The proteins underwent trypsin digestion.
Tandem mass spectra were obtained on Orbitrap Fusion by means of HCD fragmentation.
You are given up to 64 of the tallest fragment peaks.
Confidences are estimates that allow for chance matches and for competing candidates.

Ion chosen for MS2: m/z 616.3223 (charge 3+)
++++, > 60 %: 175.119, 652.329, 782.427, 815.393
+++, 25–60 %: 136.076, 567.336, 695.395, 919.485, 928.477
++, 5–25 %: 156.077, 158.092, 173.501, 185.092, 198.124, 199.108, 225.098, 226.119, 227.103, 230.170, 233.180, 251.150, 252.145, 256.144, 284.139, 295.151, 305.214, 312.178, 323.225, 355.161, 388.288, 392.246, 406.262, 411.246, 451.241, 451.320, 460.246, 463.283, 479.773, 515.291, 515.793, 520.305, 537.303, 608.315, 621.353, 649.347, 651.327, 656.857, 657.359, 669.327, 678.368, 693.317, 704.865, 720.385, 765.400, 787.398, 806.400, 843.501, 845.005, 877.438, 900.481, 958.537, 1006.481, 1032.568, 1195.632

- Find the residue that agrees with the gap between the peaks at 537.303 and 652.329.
  Difference 115.026, in line with aspartate (D) (residue mass 115.027).

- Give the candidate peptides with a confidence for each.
  (+304.21)-TMDYLHSQGVVHR (99%)

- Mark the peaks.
  136.076 (imm Y) | 158.092 (y(1)-NH3) | 175.119 (y(1)) | 225.098 (internal HS) | 251.150 (internal LH) | 295.151 (y(2)-NH3) | 305.214 (tag ion) | 312.178 (y(2)) | 406.262 (b(1)) | 411.246 (y(3)) | 451.241 (y(8)-H2O++) | 460.246 (y(8)++) | 537.303 (b(2)) | 567.336 (y(5)) | 652.329 (b(3)) | 669.327 (b(9)++) | 678.368 (y(6)-NH3) | 695.395 (y(6)) | 765.400 (y(7)-NH3) | 782.427 (y(7)) | 787.398 (a(4)) | 815.393 (b(4)) | 900.481 (a(5)) | 919.485 (y(8)) | 928.477 (b(5)) | 1032.568 (y(9)) | 1195.632 (y(10))

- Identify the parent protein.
  Ribosomal protein S6 kinase (Rps6ka2, A0A8I6AWJ2), residues 548 to 560 (shared; other genes: 1).

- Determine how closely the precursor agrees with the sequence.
  The m/z calculates to 616.3233, so the error is -1.6 ppm.

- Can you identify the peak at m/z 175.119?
  That's y(1) at m/z 175.119, in other words the last residue (R), charge 1+.